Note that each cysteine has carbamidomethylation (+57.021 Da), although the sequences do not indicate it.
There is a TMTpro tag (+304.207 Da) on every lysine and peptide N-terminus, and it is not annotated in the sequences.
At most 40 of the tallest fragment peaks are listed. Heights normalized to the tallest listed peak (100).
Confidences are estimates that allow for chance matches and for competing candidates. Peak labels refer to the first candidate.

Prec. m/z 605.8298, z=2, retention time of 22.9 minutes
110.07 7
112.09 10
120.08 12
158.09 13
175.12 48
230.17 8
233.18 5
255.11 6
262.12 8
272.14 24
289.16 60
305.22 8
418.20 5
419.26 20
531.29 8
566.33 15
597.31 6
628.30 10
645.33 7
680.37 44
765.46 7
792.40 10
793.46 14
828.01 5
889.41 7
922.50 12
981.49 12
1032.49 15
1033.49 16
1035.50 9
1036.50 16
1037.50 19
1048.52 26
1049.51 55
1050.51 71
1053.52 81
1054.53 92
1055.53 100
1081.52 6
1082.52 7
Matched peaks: 112.09: imm(R-NH3); 120.08: imm(F); 158.09: y1-NH3; 175.12: y1; 272.14: y2-NH3; 289.16: y2; 305.22: whole tag; 418.20: y3; 419.26: b1; 531.29: y4; 566.33: b2; 597.31: p-NH3++; 628.30: y5-NH3; 645.33: y5; 680.37: b3; 765.46: a4; 792.40: y6; 793.46: b4; 922.50: b5
Putative IDs:
1. NFNLENR, 0.99
Mods: only the fixed ones
Precursor error: +2.0 ppm
Bond coverage: 6 of 6
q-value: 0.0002
Protein match: NADH dehydrogenase [ubiquinone] 1 alpha subcomplex assembly factor 4 (NDUFAF4, Q9P032)
Organism: Homo sapiens
Neutral mass: 1209.645 Da
Stretches of unproven order: none

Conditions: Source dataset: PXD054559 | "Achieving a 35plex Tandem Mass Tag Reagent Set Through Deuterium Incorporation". The biological source of the sample is Homo sapiens. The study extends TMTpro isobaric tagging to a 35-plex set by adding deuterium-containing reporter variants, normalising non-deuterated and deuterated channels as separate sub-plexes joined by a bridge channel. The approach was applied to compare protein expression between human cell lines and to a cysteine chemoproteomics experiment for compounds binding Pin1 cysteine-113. Sample conditions: material: cells. Proteins were digested with trypsin. Dissociation method: HCD.